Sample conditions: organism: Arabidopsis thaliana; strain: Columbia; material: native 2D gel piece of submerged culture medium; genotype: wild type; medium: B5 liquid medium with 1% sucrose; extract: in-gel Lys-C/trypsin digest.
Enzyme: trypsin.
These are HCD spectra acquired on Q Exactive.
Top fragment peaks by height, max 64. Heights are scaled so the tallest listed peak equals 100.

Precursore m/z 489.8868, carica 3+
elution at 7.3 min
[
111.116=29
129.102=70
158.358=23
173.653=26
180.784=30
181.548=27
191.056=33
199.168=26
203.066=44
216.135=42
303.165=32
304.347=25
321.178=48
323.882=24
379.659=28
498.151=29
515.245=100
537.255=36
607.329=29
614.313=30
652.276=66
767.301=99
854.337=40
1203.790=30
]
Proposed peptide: SKSPDVSDDSESSK
Estimated confidence: very strong
Mods: none | Formula: C57H94N16O29 | Precursor mass error: +0.9 ppm | Bonds covered: 8 of 13 | Observed mass: 1466.639 Da | Stretches of unproven order: S1-K2, P4-D5, S10-E11, S12-K14
Peaks accounted for: 129.102 [y1-H2O], 203.066 [internal-SD], 216.135 [b2], 303.165 [b3], 321.178 [y3], 515.245 [b5], 537.255 [y5], 614.313 [b6], 652.276 [y6], 767.301 [y7], 854.337 [y8]